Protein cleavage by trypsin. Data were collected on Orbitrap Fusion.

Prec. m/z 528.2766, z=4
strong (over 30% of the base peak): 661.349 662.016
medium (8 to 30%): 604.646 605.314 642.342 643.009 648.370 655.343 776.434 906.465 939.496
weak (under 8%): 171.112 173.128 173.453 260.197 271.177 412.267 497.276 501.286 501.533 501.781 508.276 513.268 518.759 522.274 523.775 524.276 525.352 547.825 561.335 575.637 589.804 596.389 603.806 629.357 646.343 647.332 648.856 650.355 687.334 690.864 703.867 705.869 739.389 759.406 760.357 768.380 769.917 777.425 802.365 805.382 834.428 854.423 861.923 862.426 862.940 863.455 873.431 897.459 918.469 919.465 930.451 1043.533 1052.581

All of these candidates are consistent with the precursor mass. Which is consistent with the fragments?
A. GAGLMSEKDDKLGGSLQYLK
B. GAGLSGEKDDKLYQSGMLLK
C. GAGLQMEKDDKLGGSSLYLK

B. Ion types: b and y; matched: 6 for A, 15 for B and 7 for C.

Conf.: 0.98
Annotation:
661.35,y18^3+
604.65,y16^3+
906.47,y16^2+
648.37,y6
939.50,y8
776.43,y7
642.34,y17^3+
862.94,y15^2+
769.92,y13^2+
759.41,y7-17
260.20,y2
523.78,p-18^4+
171.11,int GL
705.87,y12^2+
1052.58,y9
834.43,y14^2+
561.34,y5
575.64,y15^3+
897.46,y16-18^2+